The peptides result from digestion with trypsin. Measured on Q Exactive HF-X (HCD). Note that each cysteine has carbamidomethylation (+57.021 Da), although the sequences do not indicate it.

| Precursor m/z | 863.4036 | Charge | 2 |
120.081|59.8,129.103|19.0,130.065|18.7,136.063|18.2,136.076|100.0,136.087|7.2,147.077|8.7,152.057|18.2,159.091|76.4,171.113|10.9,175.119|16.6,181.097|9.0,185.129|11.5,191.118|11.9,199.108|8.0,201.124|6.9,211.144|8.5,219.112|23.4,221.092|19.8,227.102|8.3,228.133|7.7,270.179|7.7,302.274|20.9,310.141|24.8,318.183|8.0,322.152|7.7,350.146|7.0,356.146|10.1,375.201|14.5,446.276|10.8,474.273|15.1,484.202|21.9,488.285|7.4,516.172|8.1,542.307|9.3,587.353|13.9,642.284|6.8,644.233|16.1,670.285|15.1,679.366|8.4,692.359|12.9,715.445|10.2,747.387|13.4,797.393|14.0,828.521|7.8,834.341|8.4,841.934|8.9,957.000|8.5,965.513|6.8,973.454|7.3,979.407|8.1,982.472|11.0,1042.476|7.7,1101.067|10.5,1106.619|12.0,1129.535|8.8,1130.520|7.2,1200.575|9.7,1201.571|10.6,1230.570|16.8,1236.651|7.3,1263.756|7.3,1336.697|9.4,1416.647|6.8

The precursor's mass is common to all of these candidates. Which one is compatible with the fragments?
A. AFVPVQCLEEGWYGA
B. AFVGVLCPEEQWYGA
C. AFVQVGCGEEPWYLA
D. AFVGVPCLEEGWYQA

The answer is B, AFVGVLCPEEQWYGA. Looking at matched b and y ions, we get 6 for A, 11 for B, 2 for C and 4 for D.

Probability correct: 0.99
What each peak is: 136.076 -> imm Y; 159.091 -> imm W; 120.081 -> imm F; 310.141 -> y3; 219.112 -> b2; 484.202 -> PEEQ internal; 221.092 -> YG internal; 1230.570 -> b11; 474.273 -> b5; 670.285 -> PEEQW internal; 375.201 -> b4; 587.353 -> b6; 747.387 -> b7; 191.118 -> a2; 446.276 -> a5; 356.146 -> PEE internal; 147.077 -> y2; 227.102 -> PE internal; 979.407 -> y8; 516.172 -> CPEE internal; 199.108 -> PE-CO internal; 318.183 -> b3; 270.179 -> GVL internal; 1416.647 -> b12